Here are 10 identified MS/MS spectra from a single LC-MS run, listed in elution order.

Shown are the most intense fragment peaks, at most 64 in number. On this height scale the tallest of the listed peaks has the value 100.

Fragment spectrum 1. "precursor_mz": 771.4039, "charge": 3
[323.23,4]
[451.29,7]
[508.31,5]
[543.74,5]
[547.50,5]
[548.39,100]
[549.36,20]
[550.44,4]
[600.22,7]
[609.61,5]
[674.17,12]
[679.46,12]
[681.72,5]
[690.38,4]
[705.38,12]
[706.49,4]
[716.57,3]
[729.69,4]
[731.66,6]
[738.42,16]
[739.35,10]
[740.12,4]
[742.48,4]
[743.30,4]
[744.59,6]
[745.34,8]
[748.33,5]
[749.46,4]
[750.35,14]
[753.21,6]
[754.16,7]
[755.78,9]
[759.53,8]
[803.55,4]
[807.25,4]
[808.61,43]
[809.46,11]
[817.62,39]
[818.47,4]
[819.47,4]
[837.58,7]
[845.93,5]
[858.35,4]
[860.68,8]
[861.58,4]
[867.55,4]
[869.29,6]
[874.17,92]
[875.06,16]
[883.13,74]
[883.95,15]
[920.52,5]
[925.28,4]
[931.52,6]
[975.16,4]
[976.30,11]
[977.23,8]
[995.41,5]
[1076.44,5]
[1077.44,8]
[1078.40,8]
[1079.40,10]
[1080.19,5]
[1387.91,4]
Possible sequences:
#1 [TMTpro]-LMHMADTIEEGTMPK[TMTpro] (very high)
What each peak is: y1 451.29, y2 548.39, y3 679.46, y5 837.58, y11(2+) 748.33, b8(2+) 609.61, b9(2+) 674.17, b10(2+) 738.42, b13(2+) 883.13, b14(2+) 931.52, y5-H2O 819.47, b12-H2O(2+) 808.61, b12(2+) or b4 817.62, b13-H2O(2+) or y13-NH3(2+) 874.17

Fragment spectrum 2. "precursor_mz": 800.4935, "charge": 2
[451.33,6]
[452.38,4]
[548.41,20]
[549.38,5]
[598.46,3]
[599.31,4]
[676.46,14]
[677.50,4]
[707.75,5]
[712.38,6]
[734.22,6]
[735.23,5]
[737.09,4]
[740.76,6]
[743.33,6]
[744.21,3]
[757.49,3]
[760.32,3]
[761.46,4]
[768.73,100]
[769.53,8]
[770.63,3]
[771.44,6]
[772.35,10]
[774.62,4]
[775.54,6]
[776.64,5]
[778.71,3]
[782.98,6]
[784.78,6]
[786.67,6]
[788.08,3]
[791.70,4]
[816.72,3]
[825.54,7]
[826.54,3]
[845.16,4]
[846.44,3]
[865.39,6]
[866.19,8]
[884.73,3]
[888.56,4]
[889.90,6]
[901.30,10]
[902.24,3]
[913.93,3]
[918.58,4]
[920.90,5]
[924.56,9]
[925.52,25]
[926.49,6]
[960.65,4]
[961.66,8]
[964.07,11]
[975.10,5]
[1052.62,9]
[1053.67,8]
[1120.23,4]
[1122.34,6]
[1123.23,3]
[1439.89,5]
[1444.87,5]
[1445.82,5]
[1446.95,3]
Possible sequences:
#1 [TMTpro]-M[Oxidation]FLLVGAPK[TMTpro] (high)
What each peak is: y1 451.33, y2 548.41, y4 676.46, y5 775.54, y6 888.56, b2 599.31, b3 712.38, b4 825.54, b5 924.56, b7 1052.62, y5-H2O 757.49, y2+i 549.38, y4+i 677.50, b4+i 826.54

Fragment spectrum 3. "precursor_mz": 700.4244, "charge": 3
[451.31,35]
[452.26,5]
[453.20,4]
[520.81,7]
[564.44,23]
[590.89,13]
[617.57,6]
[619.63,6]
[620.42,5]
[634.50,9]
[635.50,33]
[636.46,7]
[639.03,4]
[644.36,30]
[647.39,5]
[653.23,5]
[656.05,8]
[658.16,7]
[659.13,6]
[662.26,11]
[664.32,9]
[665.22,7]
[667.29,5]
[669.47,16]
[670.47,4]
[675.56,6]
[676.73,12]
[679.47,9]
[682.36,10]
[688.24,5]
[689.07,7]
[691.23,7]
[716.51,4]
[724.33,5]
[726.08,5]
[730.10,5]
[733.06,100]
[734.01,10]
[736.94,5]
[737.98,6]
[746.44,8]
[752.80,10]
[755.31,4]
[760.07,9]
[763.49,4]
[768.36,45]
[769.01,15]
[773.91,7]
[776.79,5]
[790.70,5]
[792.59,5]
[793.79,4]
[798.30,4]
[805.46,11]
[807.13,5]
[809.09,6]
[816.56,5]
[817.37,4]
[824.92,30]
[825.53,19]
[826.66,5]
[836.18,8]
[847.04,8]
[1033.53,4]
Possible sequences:
#1 [TMTpro]-MVSAVLQFGNIALK[TMTpro] (high)
What each peak is: y1 451.31, y2 564.44, y3 635.50, b5 792.59, b7 1033.53, b8(2+) 590.89, b10(2+) 676.73, b11(2+) 733.06, b12(2+) 768.36, b13(2+) 824.92, y1+i 452.26, y3+i 636.46

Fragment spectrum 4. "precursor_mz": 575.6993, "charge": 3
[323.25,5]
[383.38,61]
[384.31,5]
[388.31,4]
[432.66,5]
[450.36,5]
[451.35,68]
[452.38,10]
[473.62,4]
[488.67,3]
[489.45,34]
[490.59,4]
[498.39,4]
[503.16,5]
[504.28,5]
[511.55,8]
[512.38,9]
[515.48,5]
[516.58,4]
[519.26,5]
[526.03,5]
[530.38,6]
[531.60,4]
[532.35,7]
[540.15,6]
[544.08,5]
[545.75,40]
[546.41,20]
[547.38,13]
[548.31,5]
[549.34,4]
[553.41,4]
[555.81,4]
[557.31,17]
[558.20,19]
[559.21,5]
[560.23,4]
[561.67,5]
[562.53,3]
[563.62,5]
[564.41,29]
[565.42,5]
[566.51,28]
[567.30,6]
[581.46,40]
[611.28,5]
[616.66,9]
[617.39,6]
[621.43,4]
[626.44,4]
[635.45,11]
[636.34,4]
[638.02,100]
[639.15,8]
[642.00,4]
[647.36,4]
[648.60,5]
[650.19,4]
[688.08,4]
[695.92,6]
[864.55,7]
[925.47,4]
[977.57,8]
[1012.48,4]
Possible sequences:
#1 [TMTpro]-PLSDFILALK[TMTpro] (high)
What each peak is: y1 451.35, y2 564.41, y3 635.45, b2 515.48, b5 864.55, b6 977.57, b6(2+) 489.45, b7(2+) 545.75, b8(2+) 581.46, b9(2+) 638.02, y3-H2O 617.39, y1+i 452.38, y2+i 565.42, y3+i 636.34

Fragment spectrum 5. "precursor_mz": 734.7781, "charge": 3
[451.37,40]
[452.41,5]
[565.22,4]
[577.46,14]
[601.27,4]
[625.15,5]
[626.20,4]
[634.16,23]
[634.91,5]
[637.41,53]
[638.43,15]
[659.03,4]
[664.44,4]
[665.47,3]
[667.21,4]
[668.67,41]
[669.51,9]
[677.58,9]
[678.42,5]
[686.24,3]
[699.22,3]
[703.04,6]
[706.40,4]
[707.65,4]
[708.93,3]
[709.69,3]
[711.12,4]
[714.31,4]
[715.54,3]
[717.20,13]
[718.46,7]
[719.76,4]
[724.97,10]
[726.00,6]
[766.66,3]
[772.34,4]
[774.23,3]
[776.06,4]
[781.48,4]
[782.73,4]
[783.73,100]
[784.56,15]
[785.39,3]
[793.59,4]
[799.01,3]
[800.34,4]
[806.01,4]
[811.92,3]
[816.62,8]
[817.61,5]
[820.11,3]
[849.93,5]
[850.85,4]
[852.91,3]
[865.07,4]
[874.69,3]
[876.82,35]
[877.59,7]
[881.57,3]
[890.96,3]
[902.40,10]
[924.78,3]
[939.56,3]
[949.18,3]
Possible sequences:
#1 [TMTpro]-VLFPATGYLSIVWK[TMTpro] (high)
What each peak is: y1 451.37, y2 637.41, b3 664.44, b8(2+) 577.46, b9(2+) 634.16, b10(2+) 677.58, b12(2+) 783.73, b13(2+) 876.82, b10-H2O(2+) 668.67, b11-H2O(2+) 724.97, y1+i 452.41, y2+i 638.43

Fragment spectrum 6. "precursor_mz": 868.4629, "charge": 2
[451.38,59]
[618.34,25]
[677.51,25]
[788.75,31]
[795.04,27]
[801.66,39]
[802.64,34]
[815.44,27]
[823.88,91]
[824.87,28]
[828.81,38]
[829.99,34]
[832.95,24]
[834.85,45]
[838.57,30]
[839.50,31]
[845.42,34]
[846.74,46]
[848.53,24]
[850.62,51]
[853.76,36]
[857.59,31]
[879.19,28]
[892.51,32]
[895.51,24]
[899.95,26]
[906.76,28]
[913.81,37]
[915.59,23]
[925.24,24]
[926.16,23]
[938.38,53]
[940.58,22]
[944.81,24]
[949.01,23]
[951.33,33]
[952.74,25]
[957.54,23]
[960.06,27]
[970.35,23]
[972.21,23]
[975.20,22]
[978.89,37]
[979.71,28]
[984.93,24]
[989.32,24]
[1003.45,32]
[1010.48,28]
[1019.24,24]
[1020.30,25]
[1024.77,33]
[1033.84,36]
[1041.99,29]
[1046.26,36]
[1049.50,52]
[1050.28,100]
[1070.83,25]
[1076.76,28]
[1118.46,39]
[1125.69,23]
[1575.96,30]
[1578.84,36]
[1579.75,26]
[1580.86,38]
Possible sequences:
#1 [TMTpro]-SIINFFVEC[Carbamidomethyl]FR (high)
What each peak is: y6 857.59, y8 1118.46, b3 618.34, b7 1125.69

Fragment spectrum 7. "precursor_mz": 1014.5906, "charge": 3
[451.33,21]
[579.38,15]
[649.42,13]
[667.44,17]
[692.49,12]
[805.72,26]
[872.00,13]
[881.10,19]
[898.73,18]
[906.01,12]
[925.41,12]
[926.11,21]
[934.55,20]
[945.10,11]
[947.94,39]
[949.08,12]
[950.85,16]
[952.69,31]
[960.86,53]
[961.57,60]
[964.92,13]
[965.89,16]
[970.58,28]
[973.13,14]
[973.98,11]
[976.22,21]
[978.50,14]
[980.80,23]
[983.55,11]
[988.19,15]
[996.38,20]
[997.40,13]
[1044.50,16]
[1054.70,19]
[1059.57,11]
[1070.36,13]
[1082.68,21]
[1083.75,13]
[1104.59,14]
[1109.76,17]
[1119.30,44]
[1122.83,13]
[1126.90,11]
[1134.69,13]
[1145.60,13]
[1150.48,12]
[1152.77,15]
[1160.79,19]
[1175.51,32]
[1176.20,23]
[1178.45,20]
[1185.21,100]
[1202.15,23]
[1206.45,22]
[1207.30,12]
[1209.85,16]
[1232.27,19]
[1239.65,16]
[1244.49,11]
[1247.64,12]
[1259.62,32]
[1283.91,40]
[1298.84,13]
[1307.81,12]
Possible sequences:
#1 [TMTpro]-QYAPLLAVFSSQGQSELILLQK[TMTpro] (high)
What each peak is: y1 451.33, y2 579.38, y3 692.49, y8 1247.64, b3 667.44, b9 1307.81, b18(2+) 1119.30, b19(2+) 1175.51, b20(2+) 1232.27, b3-H2O 649.42, y4 or b12(2+) 805.72, y7 or b8 1160.79

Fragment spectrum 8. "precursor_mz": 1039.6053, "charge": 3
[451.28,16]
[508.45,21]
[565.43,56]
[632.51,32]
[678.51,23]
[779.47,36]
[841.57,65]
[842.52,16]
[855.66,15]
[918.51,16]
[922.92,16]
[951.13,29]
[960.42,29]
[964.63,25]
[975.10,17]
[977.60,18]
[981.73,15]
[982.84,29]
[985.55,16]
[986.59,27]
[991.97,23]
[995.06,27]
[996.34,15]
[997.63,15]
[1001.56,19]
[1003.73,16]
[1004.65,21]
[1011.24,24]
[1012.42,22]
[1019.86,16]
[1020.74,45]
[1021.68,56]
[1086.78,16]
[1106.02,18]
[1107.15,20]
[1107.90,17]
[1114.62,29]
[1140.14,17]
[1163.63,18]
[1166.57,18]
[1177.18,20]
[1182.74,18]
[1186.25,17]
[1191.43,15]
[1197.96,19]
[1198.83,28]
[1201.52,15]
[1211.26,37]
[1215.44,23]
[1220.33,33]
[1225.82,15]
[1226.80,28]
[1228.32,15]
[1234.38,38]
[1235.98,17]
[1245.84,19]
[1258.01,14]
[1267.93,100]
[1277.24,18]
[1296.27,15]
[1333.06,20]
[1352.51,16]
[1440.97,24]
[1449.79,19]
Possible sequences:
#1 [TMTpro]-ITLPGNLNVTLQIWDIGGQTIGGK[TMTpro] (high)
What each peak is: y1 451.28, y2 508.45, y3 565.43, y4 678.51, y5 779.47, y7 964.63, y8 1021.68, b3 632.51, b9 1226.80, b11 1440.97, b13(2+) 841.57, b18(2+) 1106.02, b20(2+) 1220.33, y8-NH3 1004.65, y21-H2O(2+) 1234.38, b20-H2O(2+) 1211.26, b21-H2O(2+) 1267.93, b22-H2O(2+) 1296.27, a9 1198.83

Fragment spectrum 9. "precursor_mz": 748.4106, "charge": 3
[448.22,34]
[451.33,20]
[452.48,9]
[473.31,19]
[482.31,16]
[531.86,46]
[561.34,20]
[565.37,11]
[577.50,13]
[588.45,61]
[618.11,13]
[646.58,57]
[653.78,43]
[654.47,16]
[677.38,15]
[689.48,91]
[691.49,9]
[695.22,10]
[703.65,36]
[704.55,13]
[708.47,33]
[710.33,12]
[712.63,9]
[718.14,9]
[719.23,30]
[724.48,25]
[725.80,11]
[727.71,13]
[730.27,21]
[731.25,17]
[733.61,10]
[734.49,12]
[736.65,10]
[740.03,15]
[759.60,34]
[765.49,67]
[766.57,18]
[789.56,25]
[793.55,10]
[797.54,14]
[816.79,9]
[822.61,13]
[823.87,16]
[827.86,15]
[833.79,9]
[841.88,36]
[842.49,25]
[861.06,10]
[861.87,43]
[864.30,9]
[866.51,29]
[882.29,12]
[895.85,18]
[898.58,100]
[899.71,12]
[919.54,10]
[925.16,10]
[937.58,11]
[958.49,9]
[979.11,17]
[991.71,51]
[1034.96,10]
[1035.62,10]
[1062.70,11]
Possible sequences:
#1 [TMTpro]-LSTAQSAVLMATGFIWSR (high)
What each peak is: y3 448.22, y4 561.34, y5 708.47, y6 765.49, y7 866.51, y8 937.58, b4 677.38, b8 1062.70, b10(2+) 653.78, b11(2+) 689.48, b12(2+) 740.03, b14(2+) 841.88, b15(2+) 898.58, b16(2+) 991.71, y8-H2O 919.54, b13-H2O(2+) 759.60, b9(2+) or b3-H2O 588.45, y6+i 766.57

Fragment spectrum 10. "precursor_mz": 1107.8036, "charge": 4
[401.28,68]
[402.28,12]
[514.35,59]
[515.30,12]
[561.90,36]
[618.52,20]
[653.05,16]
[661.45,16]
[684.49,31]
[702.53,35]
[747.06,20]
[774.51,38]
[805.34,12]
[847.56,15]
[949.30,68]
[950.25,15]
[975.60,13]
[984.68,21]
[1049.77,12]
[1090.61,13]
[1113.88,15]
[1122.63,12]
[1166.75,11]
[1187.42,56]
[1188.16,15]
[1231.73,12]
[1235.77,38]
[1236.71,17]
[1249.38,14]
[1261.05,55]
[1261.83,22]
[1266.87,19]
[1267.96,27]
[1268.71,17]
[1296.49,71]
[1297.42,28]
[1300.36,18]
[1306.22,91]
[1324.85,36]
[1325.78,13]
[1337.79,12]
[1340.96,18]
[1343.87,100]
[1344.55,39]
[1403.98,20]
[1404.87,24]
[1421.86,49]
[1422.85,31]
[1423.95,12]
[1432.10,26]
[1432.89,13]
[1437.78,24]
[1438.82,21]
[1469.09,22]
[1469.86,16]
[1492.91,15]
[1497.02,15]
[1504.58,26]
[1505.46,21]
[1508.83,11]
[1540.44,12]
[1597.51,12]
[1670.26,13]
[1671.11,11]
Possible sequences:
#1 [TMTpro]-GGELISNFISVAEQFAEEFFAGDVESFLNEYGLLPER (high)
What each peak is: y3 401.28, y4 514.35, y6 684.49, y7 847.56, y9 1090.61, y12 1437.78, y20(2+) 1166.75, y22(2+) 1266.87, y25(2+) 1469.09, y26(2+) 1504.58, y28(2+) 1597.51, b4 661.45, b5 774.51, b7 975.60, b8 1122.63, b8(2+) 561.90, b9 1235.77, b9(2+) 618.52, b11 1421.86, b12 1492.91, b15(2+) 949.30, b16(2+) 984.68, b18(2+) 1113.88, b19(2+) 1187.42, b20(2+) 1261.05, b21(2+) 1296.49, b22(2+) 1324.85, b24(2+) 1432.10, b28(2+) 1670.26, b11-NH3 1404.87, y3+i 402.28, y4+i 515.30, b9+i 1236.71, b11+i 1422.85, y12+i 1438.82

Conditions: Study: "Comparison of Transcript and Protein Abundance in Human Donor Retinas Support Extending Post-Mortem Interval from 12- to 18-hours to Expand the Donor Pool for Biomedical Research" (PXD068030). The sample was obtained from Homo sapiens. Sample conditions: material: retina (macular punch inferior to fovea); mixed in multiplex: post-mortem interval 12 h and 18 h, 7 donors; fraction: high pH fraction 50% acetonitrile. Enzyme used for proteolysis: trypsin. Mass spectrometer: Orbitrap Eclipse. Fragmentation method: CID. Low-resolution MS/MS; allow 0.5 m/z on fragment masses.